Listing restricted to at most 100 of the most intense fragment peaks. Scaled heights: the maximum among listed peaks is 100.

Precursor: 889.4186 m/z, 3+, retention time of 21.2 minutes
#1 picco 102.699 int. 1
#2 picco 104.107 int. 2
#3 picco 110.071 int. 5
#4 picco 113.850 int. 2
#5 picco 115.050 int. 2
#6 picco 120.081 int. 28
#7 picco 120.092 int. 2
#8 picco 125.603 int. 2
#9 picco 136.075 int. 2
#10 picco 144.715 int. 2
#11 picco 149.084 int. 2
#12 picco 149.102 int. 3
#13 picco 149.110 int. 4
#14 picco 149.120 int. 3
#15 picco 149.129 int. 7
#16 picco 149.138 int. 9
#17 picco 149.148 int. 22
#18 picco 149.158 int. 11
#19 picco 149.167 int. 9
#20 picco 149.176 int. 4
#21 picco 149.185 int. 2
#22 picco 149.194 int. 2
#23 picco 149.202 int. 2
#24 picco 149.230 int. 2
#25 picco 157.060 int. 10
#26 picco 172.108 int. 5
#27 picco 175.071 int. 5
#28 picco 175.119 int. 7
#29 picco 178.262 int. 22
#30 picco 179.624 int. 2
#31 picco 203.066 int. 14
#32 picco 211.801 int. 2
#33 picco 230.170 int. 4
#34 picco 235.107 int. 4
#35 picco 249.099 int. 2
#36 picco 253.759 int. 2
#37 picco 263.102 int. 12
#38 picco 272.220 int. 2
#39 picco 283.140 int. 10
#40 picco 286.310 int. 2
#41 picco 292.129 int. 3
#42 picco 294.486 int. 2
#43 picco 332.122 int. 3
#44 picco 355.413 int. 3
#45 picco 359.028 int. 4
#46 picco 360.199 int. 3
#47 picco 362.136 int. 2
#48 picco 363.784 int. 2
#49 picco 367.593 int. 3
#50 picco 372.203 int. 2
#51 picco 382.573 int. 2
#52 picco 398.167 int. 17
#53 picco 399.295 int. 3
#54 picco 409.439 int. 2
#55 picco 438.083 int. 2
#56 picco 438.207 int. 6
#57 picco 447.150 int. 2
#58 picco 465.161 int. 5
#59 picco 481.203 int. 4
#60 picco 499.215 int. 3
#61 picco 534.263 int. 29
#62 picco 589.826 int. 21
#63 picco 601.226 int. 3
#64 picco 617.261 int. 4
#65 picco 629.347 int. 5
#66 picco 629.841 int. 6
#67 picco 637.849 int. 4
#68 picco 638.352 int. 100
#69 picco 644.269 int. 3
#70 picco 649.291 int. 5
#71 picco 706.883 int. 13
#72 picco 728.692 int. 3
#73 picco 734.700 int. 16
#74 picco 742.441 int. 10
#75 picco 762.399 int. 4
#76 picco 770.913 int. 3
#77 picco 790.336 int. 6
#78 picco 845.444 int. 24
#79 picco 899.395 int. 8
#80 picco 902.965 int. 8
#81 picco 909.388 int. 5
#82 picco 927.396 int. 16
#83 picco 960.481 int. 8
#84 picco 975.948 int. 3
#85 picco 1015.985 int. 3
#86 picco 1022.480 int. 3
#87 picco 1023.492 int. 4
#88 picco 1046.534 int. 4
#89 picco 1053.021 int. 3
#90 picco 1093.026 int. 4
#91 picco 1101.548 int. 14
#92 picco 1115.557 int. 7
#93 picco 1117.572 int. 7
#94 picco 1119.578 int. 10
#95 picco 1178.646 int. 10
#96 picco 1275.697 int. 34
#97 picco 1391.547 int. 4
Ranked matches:
  SDFDPGQDTYQHPPK(tmtpro)DSSGQR: 99%
Formula: C107[13C]7H169N31[15N]2O41
Source protein: Aconitate hydratase, mitochondrial (Aco2, Q99KI0)
Residues: 535-555
Protein's organism: Mus musculus
Precursor neutral mass: 2665.234 Da
Interpreted peaks: 638.352 y9++; 1275.697 y9; 534.263 y5; 120.081 imm F; 589.826 y8++; 398.167 internal DPGQ; 1101.548 y17++; 203.066 b2; 706.883 y10++; 263.102 internal DF; 742.441 internal PPK(tmtpro)D; 283.140 internal PGQ; 1178.646 y8; 902.965 y13++; 960.481 y14++; 175.119 y1; 629.841 y9-NH3++; 175.071 a2; 649.291 y6; 110.071 imm H; 629.347 y9-H2O++; 465.161 b4; 1093.026 y17-NH3++; 235.107 internal DF-CO; 762.399 y11-NH3++; 1391.547 b12; 292.129 internal YQ; 601.226 b6-H2O; 499.215 internal PGQDT; 332.122 b3-H2O; 360.199 y3; 770.913 y11++; 1053.021 y16++; 447.150 b4-H2O; 136.075 imm Y

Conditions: The sample was taken from Mus musculus. Sample conditions: material: heart. The proteins underwent trypsin digestion. The fragmentation method was HCD, and the measurements were made on Orbitrap Fusion Lumos.